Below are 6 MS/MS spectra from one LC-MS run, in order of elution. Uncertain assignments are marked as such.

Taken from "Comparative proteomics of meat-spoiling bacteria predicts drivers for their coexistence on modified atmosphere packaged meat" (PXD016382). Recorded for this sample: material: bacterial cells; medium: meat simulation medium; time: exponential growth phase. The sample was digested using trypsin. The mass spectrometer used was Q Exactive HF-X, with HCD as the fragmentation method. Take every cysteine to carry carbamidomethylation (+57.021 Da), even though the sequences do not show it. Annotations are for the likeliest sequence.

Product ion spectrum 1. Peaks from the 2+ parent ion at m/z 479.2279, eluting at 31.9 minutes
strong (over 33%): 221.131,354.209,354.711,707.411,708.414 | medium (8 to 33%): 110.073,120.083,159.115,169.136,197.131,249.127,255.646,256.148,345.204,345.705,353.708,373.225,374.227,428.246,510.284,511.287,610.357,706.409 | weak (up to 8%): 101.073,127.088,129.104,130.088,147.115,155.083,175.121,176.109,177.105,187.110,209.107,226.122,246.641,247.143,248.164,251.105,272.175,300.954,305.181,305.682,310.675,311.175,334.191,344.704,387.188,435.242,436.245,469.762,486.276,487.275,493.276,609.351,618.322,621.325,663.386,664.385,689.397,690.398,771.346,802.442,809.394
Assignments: none made
What it could be: none found

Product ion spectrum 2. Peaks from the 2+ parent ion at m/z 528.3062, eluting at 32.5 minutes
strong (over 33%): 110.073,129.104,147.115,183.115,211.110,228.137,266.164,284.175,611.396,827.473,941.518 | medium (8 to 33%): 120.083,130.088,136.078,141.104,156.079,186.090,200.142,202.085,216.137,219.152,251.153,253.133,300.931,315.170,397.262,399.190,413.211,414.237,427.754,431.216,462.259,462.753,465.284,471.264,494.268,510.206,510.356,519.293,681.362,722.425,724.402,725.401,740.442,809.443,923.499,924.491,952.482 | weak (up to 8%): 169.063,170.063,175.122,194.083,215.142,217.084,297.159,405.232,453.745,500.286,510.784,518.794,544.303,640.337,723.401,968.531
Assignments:
* 147.115 = y(1)
* 284.175 = y(2)
* 397.262 = y(3)
* 611.396 = y(5)
* 740.442 = y(6)
* 827.473 = y(7)
* 414.237 = y(7)^2+
* 941.518 = y(8)
* 471.264 = y(8)^2+
* 228.137 = b(2)
* 315.170 = b(3)
* 129.104 = y(1)-18
* 130.088 = y(1)-17
* 266.164 = y(2)-18
* 722.425 = y(6)-18
* 405.232 = y(7)-18^2+
* 923.499 = y(8)-18
* 924.491 = y(8)-17
* 462.259 = y(8)-18^2+
* 462.753 = y(8)-17^2+
* 211.110 = b(2)-17
* 297.159 = b(3)-18
* 640.337 = b(6)-18
* 200.142 = a(2)
* 518.794 = p-18^2+
* 519.293 = p-17^2+
* 202.085 = internal NS
* 215.142 = internal TL
* 217.084 = internal SE
* 251.153 = internal IH
* 431.216 = internal SETL
* 110.073 = imm H
What it could be:
1) LNSETLIHK with an M+1 precursor, probability 0.99
Modified residues: none

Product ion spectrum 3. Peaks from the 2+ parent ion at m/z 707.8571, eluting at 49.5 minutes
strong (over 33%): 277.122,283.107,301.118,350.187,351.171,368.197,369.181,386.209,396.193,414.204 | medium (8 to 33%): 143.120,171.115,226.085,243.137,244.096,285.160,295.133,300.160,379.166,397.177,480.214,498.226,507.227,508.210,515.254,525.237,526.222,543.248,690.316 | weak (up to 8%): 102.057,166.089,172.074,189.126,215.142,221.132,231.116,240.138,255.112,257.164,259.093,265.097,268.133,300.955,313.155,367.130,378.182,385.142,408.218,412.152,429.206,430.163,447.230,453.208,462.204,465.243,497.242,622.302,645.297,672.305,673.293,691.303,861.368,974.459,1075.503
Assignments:
* 861.368 = y(6)
* 974.459 = y(7)
* 1075.503 = y(8)
* 622.302 = y(10)^2+
* 171.115 = b(2)
* 143.120 = a(2)
What it could be:
1) IGPATLDCTFYR with an M+1 precursor, probability 0.35

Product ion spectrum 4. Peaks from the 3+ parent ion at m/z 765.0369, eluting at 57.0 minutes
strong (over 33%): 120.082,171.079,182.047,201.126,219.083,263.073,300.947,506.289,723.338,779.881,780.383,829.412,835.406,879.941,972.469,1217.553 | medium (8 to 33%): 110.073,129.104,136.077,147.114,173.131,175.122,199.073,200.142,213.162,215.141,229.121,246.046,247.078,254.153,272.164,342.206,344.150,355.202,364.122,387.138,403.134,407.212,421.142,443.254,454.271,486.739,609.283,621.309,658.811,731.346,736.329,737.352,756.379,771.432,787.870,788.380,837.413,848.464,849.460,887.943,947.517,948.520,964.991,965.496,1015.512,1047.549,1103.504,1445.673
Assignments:
* 175.122 = y(1)
* 407.212 = y(3)
* 506.289 = y(4)
* 621.309 = y(5)
* 736.329 = y(6)
* 835.406 = y(7)
* 972.469 = y(8)
* 486.739 = y(8)^2+
* 1103.504 = y(9)
* 1217.553 = y(10)
* 609.283 = y(10)^2+
* 658.811 = y(11)^2+
* 1445.673 = y(12)
* 723.338 = y(12)^2+
* 779.881 = y(13)^2+
* 829.412 = y(14)^2+
* 879.941 = y(15)^2+
* 964.991 = y(17)^2+
* 1015.512 = y(18)^2+
* 263.073 = b(2)
* 364.122 = b(3)
* 421.142 = b(4)
* 199.073 = b(2)-64
* 403.134 = b(4)-18
* 254.153 = internal TGL-18
* 272.164 = internal TGL
* 342.206 = internal VIE
* 443.254 = internal TVIE
* 110.073 = imm H
* 780.383 = y(13)^2+ isotope
* 965.496 = y(17)^2+ isotope
What it could be:
1) DM(ox)TGLTVIEVNMHVDDVMTR with an M+1 precursor, probability 0.99
Modified residues: oxidation on M2

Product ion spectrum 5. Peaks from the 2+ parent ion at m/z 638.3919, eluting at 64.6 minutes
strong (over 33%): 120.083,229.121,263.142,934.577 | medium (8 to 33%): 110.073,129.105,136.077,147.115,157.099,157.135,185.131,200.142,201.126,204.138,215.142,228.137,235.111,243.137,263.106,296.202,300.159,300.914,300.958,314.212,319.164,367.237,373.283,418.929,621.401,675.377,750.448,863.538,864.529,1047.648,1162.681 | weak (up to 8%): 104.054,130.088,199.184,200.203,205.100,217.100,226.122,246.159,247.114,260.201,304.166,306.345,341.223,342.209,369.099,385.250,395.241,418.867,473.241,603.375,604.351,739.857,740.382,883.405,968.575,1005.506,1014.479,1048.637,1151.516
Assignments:
* 147.115 = y(1)
* 260.201 = y(2)
* 373.283 = y(3)
* 621.401 = y(5)
* 750.448 = y(6)
* 863.538 = y(7)
* 934.577 = y(8)
* 1047.648 = y(9)
* 1162.681 = y(10)
* 229.121 = b(2)
* 342.209 = b(3)
* 129.105 = y(1)-18
* 130.088 = y(1)-17
* 603.375 = y(5)-18
* 395.241 = b(4)-18
* 201.126 = a(2)
* 314.212 = a(3)
* 157.135 = internal LA-28
* 185.131 = internal LA
* 215.142 = internal IE-28
* 243.137 = internal IE
* 300.159 = internal N(deam)LA
* 120.083 = imm F
What it could be:
1) IN(deam)LAIETFLLK, probability 0.98
Modified residues: deamidation on N2

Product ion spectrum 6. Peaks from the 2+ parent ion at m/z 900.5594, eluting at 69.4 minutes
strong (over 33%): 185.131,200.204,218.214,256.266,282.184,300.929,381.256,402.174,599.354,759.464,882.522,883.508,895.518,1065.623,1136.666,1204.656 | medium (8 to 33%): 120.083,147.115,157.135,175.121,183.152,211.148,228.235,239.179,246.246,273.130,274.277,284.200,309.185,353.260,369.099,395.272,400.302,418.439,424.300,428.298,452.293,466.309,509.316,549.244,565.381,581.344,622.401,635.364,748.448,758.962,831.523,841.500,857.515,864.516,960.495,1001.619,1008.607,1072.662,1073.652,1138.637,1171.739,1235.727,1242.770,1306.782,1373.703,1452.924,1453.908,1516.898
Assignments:
* 175.121 = y(1)
* 635.364 = y(5)
* 748.448 = y(6)
* 895.518 = y(7)
* 1008.607 = y(8)
* 1065.623 = y(9)
* 1136.666 = y(10)
* 1235.727 = y(11)
* 1306.782 = y(12)
* 1516.898 = y(14)
* 758.962 = y(14)^2+
* 185.131 = b(2)
* 284.200 = b(3)
* 381.256 = b(4)
* 565.381 = b(6)
* 831.523 = y(7)-64
* 1072.662 = y(10)-64
* 1171.739 = y(11)-64
* 1242.770 = y(12)-64
* 157.135 = a(2)
* 353.260 = a(4)
* 282.184 = internal PLA
* 452.293 = internal PLAVA
* 509.316 = internal PLAVAG
* 120.083 = imm F
* 759.464 = y(14)^2+ isotope
What it could be:
1) IAVPLAVAGLFLTM(ox)IVR, probability 0.99
Modified residues: oxidation on M14